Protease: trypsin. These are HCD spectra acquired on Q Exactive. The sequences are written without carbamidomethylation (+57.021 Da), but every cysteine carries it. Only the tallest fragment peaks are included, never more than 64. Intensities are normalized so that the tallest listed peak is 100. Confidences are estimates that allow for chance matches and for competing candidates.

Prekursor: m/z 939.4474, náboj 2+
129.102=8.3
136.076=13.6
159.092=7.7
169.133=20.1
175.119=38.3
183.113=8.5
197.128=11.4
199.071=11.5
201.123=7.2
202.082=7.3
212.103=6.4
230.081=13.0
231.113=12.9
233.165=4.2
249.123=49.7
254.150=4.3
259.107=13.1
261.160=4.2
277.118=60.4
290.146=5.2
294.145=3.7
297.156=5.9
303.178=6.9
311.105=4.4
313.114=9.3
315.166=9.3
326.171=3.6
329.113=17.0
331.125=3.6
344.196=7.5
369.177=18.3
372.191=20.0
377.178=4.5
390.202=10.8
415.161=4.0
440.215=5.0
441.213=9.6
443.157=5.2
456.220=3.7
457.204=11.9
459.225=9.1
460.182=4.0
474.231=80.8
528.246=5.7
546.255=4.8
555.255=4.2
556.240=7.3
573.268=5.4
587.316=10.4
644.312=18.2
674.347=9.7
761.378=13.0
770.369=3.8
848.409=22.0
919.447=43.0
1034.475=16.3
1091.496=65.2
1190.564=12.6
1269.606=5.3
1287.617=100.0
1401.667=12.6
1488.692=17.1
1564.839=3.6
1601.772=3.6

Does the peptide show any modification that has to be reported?
Nope.

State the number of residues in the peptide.
Length: 18 residues.

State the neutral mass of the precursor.
1876.880 Da, i.e. (m/z − 1.00728) × 2.

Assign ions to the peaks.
[(169.133, "int(PV-CO)"), (175.119, "y1"), (183.113, "int(LS-H2O)"), (197.128, "int(PV)"), (201.123, "int(LS)"), (202.082, "int(SN)"), (212.103, "int(NP)"), (233.165, "int(FL-CO)"), (249.123, "a2"), (254.150, "int(PVG)"), (259.107, "b2-H2O"), (261.160, "int(FL)"), (277.118, "b2"), (290.146, "y2"), (297.156, "int(LSN-H2O)"), (315.166, "int(LSN)"), (331.125, "int(GDAS)"), (369.177, "int(PVGD)"), (372.191, "b3-H2O"), (377.178, "y3"), (390.202, "b3"), (440.215, "int(PVGDA)"), (456.220, "y4-H2O"), (457.204, "y4-NH3"), (459.225, "b4-H2O"), (474.231, "y4"), (546.255, "y11++"), (573.268, "b5-H2O"), (587.316, "y5"), (644.312, "y13++"), (674.347, "y6"), (761.378, "y7"), (770.369, "b7-NH3"), (848.409, "y8"), (919.447, "y9"), (1034.475, "y10"), (1091.496, "y11"), (1190.564, "y12"), (1269.606, "y13-H2O"), (1287.617, "y13"), (1401.667, "y14"), (1488.692, "y15"), (1601.772, "y16")]

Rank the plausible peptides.
1. EFLSNPVGDASSSLPSDR (confident)

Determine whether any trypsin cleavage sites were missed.
No.